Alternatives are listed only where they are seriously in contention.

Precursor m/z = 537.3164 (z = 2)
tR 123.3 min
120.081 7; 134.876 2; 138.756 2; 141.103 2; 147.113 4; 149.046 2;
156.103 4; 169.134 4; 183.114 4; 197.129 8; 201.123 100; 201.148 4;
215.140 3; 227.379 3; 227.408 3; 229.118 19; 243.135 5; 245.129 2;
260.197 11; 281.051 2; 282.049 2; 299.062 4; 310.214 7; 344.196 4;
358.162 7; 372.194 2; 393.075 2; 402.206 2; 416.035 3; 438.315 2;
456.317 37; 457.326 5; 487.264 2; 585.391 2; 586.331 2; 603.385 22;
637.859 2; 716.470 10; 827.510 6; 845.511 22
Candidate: DIEIFPVLK, 99%
Chemical formula: C52H84N10O14
Calculated monoisotopic mass: 1072.6168 Da
Mass error: +1.3 ppm
Matched intensity: 81%
Bond coverage: 6 of 8
Source protein: UPF0371 protein SPD_0310 (SPD_0310, Q04MC1)
Organism: Streptococcus pneumoniae
Neutral mass: 1072.618 Da
Residues the ladder does not order: D1-I2, P6-V7
Peak annotations: y1 = 147.113, y2 = 260.197, y4 = 456.317, y5 = 603.385, y6 = 716.470, y7 = 845.511, b2 = 229.118, b3 = 358.162, a2 = 201.123, internal-PV-CO = 169.134, internal-PV = 197.129, internal-IE-CO = 215.140, internal-IE = 243.135, internal-FP = 245.129, internal-PVL = 310.214, internal-FPV = 344.196, immonium F = 120.081

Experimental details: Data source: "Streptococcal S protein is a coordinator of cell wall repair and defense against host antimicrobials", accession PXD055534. The sample under study is from Streptococcus pneumoniae D39. Conditions of this sample: strain: D39; material: cell lysate; medium: C+Y medium; time: exponential phase (OD600 0.2); extract: GFP-Trap pull-down. Proteins were digested with trypsin. Run on Orbitrap Exploris 480.